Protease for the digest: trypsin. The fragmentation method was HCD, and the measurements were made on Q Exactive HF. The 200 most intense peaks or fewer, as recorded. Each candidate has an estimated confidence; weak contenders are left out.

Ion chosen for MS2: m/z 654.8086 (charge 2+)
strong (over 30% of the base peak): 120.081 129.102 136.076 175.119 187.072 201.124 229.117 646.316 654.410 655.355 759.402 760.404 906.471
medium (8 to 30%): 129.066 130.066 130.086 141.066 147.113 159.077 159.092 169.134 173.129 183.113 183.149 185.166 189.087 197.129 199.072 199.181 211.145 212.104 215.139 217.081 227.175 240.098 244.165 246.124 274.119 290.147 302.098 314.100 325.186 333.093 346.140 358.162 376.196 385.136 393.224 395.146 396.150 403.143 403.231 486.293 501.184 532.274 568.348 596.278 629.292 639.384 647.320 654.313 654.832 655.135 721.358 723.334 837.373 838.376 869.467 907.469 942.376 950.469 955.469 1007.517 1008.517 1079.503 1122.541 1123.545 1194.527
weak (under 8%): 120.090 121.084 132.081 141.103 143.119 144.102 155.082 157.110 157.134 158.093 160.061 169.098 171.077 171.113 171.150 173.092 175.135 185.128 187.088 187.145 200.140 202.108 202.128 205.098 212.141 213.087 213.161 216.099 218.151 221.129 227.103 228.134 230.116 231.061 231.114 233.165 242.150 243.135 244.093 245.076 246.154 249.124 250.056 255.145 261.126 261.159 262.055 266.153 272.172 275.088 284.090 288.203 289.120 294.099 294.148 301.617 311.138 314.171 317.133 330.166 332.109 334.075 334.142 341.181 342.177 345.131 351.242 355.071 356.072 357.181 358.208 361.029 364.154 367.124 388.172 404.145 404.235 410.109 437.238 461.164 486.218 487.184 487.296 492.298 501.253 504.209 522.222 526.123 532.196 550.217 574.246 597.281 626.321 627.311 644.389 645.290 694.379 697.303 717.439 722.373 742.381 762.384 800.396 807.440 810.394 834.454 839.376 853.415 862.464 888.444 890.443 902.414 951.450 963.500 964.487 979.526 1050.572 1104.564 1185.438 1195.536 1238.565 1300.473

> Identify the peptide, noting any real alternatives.
#1 ADDTFLNELDR | 99%

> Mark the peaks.
* 175.119 = y1
* 290.147 = y2
* 403.231 = y3
* 532.274 = y4
* 646.316 = y5
* 759.402 = y6
* 906.471 = y7
* 1007.517 = y8
* 1122.541 = y9
* 187.072 = b2
* 302.098 = b3
* 403.143 = b4
* 550.217 = b5
* 157.110 = y1-H2O
* 158.093 = y1-NH3
* 629.292 = y5-NH3
* 742.381 = y6-NH3
* 284.090 = b3-H2O
* 385.136 = b4-H2O
* 645.290 = b6-H2O
* 159.077 = a2
* 522.222 = a5
* 314.100 = DDT-H2O internal
* 332.109 = DDT internal
* 358.162 = ELD internal
* 120.081 = immonium F
* 121.084 = immonium F M+1
* 404.145 = b4 M+1
* 404.235 = y3 M+1
* 647.320 = y5 M+1
* 760.404 = y6 M+1
* 907.469 = y7 M+1
* 1008.517 = y8 M+1
* 1123.545 = y9 M+1

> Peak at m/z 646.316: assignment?
mz=646.316; ion=y5; description=the last 5 residues (NELDR), charge 1+

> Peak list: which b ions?
b2, b3, b4 and b5.